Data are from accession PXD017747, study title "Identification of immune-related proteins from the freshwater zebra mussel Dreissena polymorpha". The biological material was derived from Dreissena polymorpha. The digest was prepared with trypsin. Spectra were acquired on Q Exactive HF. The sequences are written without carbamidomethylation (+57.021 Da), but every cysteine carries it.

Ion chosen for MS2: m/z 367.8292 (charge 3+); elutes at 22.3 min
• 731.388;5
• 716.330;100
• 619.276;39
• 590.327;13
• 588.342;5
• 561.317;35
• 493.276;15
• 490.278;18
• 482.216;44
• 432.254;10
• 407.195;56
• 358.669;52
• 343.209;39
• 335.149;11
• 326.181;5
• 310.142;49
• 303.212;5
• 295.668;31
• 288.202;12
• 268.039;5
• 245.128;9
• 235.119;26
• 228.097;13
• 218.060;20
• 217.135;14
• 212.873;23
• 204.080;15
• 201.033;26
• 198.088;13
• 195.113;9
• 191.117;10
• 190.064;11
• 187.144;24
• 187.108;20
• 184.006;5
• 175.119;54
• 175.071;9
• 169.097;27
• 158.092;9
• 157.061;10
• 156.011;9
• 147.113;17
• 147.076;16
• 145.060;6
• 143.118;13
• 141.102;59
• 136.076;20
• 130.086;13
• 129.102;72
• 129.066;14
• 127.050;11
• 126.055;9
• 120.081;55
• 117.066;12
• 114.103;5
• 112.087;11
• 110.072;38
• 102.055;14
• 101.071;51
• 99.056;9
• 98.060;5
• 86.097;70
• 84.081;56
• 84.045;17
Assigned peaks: y1 +R at 175.119, y2 +C at 335.149, y3 +F at 482.216, y4 +H at 619.276, y4²⁺ at 310.142, y5 +P at 716.330, y5²⁺ at 358.669, y6²⁺ +P at 407.195, b2 +GC at 218.060, y1-NH3 at 158.092, a2 at 190.064, Imm-H at 110.072, Imm-R-NH3 at 112.087, Imm-F at 120.081
Peptide call: GCAPPHFCR
Certainty: 99%
Runners-up: none close
Formula: C46H68N16O12S2
Monoisotopic mass: 1100.4644 Da
Precursor mass error: +1.2 ppm
Bonds covered: 7 of 8
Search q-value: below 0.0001
Species: Dreissena polymorpha
Neutral mass: 1100.466 Da